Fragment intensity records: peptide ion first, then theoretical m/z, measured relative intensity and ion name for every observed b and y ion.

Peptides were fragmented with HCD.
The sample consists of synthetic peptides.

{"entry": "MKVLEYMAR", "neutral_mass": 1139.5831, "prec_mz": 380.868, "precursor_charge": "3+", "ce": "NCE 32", "mass_to_charge": [175.12,189.10,246.16,260.14,270.63,359.21,377.20,472.30,540.26,601.34,669.30,782.39,881.45], "rel": [52.2,1.7,70.5,11.8,1.3,10.8,100.0,4.2,60.1,5.3,12.6,17.2,6.4], "ann": ["y1","y3^2","y2","b2","y4^2","b3","y3","b4","y4","b5","y5","y6","y7"]}

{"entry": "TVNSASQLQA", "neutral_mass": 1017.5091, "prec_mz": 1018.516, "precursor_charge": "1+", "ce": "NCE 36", "mass_to_charge": [201.12,218.11,315.17,402.20,473.24,560.27], "rel": [100.0,31.4,48.1,36.6,22.1,10.1], "ann": ["b2","y2","b3","b4","b5","b6"]}

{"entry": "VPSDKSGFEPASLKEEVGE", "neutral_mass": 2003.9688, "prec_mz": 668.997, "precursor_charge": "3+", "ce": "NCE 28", "mass_to_charge": [148.06,197.13,205.08,284.16,304.15,399.19,409.71,433.19,474.23,522.75,527.28,529.77,558.27,562.24,594.29,601.79,614.31,671.34,690.33,722.38,786.90,803.41,803.90,818.40,851.42,861.42,890.45,900.95,904.93,929.47,947.45,953.46,961.48,1058.54,1115.54,1187.58,1202.57,1315.65], "rel": [35.6,17.3,59.8,2.3,8.2,4.1,1.5,2.0,18.6,11.6,4.8,100.0,13.3,3.0,1.5,4.7,2.0,2.6,20.9,1.5,4.5,15.4,2.9,8.7,48.1,6.1,50.1,20.9,33.7,12.8,50.1,47.3,21.5,45.4,3.0,3.9,1.8,2.0], "ann": ["y1","b2","y2","b3","y3","b4","b8^2","y4","b9^2","b10^2","b5","y10^2","b11^2","y5","y11^2","b12^2","b6","b7","y6","b14^2","b15^2","y7","y15^2","b8","b16^2","y16^2","y8","b17^2","y17^2","b18^2","b9","y18^2","y9","y10","b11","y11","b12","b13"]}

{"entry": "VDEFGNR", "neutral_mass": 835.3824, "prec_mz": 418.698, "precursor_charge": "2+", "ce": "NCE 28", "mass_to_charge": [175.12,215.10,289.16,344.15,346.18,493.25,622.29,737.32], "rel": [12.3,49.9,3.9,11.3,42.3,58.7,82.5,100.0], "ann": ["y1","b2","y2","b3","y3","y4","y5","y6"]}

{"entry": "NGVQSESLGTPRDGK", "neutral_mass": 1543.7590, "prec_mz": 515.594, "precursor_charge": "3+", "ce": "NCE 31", "mass_to_charge": [147.11,172.07,204.13,271.14,286.66,365.70,422.24,465.75,530.28,572.32,573.79,637.82,673.36,687.35,715.87,730.38,843.47,930.50,1059.54,1146.57], "rel": [15.2,62.2,28.8,58.5,3.4,9.3,8.7,23.2,9.9,60.2,55.7,37.5,16.9,15.0,13.3,100.0,23.8,34.4,16.3,15.3], "ann": ["y1","b2","y2","b3","y5^2","y7^2","y8^2","y9^2","y10^2","y5","y11^2","y12^2","y6","y13^2","y14^2","y7","y8","y9","y10","y11"]}

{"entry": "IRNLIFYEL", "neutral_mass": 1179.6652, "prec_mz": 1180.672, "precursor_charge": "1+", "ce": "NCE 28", "mass_to_charge": [270.19,757.47,920.54,1049.58,1067.59], "rel": [6.0,6.5,9.8,44.2,100.0], "ann": ["b2","b6","b7","b8","y8"]}